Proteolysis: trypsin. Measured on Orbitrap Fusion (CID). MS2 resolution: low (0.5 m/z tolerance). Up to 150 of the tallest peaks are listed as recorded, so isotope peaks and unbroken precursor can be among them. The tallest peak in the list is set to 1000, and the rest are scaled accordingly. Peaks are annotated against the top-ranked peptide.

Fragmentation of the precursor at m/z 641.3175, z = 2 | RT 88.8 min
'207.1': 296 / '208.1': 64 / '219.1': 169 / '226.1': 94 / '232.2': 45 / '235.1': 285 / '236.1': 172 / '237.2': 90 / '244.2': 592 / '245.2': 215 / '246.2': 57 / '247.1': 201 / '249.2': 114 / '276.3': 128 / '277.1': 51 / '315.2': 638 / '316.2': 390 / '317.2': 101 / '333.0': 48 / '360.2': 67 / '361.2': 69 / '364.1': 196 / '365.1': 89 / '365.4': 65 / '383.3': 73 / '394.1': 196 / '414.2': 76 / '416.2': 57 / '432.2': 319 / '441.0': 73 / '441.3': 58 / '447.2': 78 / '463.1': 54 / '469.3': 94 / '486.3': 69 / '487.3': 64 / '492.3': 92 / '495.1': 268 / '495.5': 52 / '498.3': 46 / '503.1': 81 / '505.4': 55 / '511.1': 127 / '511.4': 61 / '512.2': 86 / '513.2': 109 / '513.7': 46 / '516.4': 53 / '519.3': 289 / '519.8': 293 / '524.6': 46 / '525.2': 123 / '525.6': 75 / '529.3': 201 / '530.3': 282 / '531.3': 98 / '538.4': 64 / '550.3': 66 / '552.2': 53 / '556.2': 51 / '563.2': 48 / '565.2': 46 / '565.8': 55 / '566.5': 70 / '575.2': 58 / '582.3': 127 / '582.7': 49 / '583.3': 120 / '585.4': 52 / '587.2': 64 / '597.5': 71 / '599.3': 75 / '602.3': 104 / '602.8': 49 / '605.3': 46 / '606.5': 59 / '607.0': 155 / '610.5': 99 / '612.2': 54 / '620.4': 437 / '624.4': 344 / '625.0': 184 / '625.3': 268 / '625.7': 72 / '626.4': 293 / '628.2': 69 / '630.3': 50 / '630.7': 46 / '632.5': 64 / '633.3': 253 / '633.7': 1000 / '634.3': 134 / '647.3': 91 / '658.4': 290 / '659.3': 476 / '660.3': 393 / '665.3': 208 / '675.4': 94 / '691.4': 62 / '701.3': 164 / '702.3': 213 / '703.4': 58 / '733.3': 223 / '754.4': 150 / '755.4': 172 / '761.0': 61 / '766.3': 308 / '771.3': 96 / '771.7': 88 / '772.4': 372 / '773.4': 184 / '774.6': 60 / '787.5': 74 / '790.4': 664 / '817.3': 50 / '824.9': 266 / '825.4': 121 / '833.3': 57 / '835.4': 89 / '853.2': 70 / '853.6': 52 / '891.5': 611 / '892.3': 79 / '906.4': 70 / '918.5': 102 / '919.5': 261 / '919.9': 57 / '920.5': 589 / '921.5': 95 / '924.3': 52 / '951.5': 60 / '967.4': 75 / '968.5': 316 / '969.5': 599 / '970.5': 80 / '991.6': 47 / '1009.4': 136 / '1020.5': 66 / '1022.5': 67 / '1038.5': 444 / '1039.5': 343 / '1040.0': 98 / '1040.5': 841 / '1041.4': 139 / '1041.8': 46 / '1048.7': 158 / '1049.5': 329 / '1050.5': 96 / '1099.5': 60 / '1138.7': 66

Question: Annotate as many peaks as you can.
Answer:
m/z 244.2: y2 +PK
m/z 315.2: y3 +A
m/z 414.2: y4 +V
m/z 529.3: y5 +D
m/z 658.4: y6 +E
m/z 771.3: y7 +L
m/z 918.5: y8 +F
m/z 235.1: b2 +AY
m/z 364.1: b3 +E
m/z 624.4: b5 +FL
m/z 967.4: b8 +EDV
m/z 1038.5: b9 +A
m/z 754.4: y7-NH3
m/z 1020.5: b9-H2O
m/z 207.1: a2
m/z 1039.5: b9 isotope

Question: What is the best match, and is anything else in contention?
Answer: AYEFLEDVAPK, almost certain